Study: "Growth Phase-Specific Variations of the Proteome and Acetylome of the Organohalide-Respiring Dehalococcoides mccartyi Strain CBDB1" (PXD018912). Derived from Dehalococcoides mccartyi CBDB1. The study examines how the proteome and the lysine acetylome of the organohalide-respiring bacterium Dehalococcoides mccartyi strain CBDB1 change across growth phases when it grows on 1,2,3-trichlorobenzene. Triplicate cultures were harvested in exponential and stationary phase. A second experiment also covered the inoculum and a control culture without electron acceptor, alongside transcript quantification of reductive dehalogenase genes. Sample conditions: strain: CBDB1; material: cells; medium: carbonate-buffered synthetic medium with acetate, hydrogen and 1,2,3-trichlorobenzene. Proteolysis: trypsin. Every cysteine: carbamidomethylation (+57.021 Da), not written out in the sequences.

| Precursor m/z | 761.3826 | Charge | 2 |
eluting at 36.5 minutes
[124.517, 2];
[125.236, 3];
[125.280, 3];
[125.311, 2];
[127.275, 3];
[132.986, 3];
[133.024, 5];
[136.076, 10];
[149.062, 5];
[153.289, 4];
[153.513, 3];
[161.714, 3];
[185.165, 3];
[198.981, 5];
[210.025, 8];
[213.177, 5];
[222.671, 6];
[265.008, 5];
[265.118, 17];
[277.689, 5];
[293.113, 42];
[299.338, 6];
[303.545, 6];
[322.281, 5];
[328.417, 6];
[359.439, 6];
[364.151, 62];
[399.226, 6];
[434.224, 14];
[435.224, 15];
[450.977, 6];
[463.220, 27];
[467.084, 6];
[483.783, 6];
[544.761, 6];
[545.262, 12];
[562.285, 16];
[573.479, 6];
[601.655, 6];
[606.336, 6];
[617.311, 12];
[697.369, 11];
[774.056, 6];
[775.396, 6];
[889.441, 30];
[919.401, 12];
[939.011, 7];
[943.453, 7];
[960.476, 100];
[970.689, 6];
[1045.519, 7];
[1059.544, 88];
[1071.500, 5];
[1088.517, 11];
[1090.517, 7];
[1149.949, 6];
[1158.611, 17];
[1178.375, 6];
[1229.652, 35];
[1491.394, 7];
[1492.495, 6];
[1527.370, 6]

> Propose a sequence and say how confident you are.
YEAVVANNVQSAEK (prob. 99%)

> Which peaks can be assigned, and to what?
[(136.076, "imm. Y"), (265.118, "a2"), (293.113, "b2"), (364.151, "b3"), (399.226, "EAVV internal"), (434.224, "y4"), (435.224, "a4"), (463.220, "b4"), (545.262, "y5-NH3"), (562.285, "b5"), (775.396, "y7"), (889.441, "y8"), (943.453, "b9-NH3"), (960.476, "b9"), (1059.544, "y10"), (1071.500, "b10-NH3"), (1158.611, "y11"), (1229.652, "y12")]

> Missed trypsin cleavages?
None were missed.

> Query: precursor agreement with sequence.
The m/z calculates to 761.3808, so the error is +2.3 ppm.

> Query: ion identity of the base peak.
The signal at m/z 960.476 is annotated b9: the first 9 residues (YEAVVANNV), charge 1+.

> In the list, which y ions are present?
y4, y7, y8, y10, y11 and y12.